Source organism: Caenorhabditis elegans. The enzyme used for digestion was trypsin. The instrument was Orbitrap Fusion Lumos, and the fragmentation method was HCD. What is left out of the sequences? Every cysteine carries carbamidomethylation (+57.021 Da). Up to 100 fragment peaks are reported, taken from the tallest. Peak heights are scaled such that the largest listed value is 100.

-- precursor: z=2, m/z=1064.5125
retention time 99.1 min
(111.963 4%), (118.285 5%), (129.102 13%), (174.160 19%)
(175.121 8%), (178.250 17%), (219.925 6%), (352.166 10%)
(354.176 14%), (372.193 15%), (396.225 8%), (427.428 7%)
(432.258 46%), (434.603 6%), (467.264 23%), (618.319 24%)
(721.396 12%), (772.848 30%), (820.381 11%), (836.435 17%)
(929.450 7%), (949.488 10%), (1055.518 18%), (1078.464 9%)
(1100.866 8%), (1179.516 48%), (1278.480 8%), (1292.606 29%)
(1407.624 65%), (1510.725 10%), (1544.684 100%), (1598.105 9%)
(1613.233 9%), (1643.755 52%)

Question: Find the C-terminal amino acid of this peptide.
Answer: R = arginine.

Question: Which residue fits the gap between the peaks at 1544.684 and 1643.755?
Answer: The observed gap, 99.071, agrees with the residue mass of valine (V), 99.068.

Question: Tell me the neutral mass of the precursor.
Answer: 2127.010 Da, obtained as 2 × (m/z − 1.00728).

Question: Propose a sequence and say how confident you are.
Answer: AAGATIVHDITEESDADGSIR
Match probability: 0.99
Alternative assignments: none close

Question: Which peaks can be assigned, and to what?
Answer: 175.121 -> y1+; 354.176 -> b5-H2O+; 372.193 -> b5+; 432.258 -> y4+; 467.264 -> b6-H2O+; 618.319 -> y6+; 721.396 -> b8+; 772.848 -> y14++; 820.381 -> y8+; 836.435 -> b9+; 929.450 -> y17++; 1055.518 -> p-H2O++; 1078.464 -> y10+; 1179.516 -> y11+; 1292.606 -> y12+; 1407.624 -> y13+; 1510.725 -> b15+; 1544.684 -> y14+; 1643.755 -> y15+